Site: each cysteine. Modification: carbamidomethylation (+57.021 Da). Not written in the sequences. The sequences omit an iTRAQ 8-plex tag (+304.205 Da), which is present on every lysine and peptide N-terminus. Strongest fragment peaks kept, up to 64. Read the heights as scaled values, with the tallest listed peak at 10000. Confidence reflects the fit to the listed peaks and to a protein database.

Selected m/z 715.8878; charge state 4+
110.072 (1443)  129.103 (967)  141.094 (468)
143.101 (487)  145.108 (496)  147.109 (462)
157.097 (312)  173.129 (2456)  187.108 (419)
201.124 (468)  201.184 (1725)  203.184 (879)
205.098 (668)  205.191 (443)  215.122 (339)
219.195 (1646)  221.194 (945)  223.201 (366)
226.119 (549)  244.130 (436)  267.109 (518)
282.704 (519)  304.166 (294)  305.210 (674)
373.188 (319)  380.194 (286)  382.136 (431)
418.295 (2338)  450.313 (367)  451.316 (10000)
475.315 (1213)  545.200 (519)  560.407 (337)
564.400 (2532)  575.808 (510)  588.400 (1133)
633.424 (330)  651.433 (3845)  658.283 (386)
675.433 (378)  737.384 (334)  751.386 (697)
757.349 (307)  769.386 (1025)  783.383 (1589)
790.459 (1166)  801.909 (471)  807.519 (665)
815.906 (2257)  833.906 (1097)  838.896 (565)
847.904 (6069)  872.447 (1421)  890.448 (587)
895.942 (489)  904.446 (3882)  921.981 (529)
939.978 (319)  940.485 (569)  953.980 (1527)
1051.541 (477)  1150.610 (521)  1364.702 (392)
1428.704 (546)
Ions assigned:
y1	451.316
y2	564.400
y2 2+	282.704
y3	651.433
y5	807.519
b1	418.295
b2	475.315
b3	588.400
b4	675.433
b5	790.459
b7	1051.541
b8	1150.610
b10	1428.704
b11 2+	783.383
b12 2+	847.904
b13 2+	904.446
b14 2+	953.980
y3-H2O	633.424
b10-CH4SO	1364.702
b12-H2O 2+	838.896
b13-NH3 2+	895.942
a3	560.407
int(GV-CO)	129.103
int(GV)	157.097
int(LS-CO)	173.129
int(VS)	187.108
int(LS)	201.124
int(FG)	205.098
int(GVS-H2O)	226.119
int(GVS)	244.130
int(HE)	267.109
int(VFG)	304.166
int(HEL)	380.194
int(DHE)	382.136
int(YDHE)	545.200
imm. H	110.072
cleaved tag	305.210
Top candidate: LGLSDM(+15.99)NVYDHELVFGVSLK
ID confidence: 99%
Alternative assignments: none in contention
Molecular formula: C115[13C]14H206N30[15N]2O38S; Error: -2.8 ppm; Explained intensity: 72%; Source protein: Bleomycin hydrolase (Blmh, P70645); Location: 336-355; Neutral mass: 2859.522 Da; Order not fixed by the main ion series: M6-N7, Y9-D10, G16-V17

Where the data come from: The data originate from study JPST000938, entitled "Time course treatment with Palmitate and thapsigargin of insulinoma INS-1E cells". The sample is from Rattus rattus. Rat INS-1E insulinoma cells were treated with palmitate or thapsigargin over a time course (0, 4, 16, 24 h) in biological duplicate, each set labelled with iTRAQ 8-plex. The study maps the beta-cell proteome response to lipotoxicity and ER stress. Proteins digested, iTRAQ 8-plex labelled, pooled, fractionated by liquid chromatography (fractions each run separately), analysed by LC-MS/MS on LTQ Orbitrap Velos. The sample: material: INS-1E insulinoma cells; strain: INS-1E. The proteins were cleaved with trypsin. Spectra were acquired by HCD fragmentation; the instrument was LTQ Orbitrap Velos.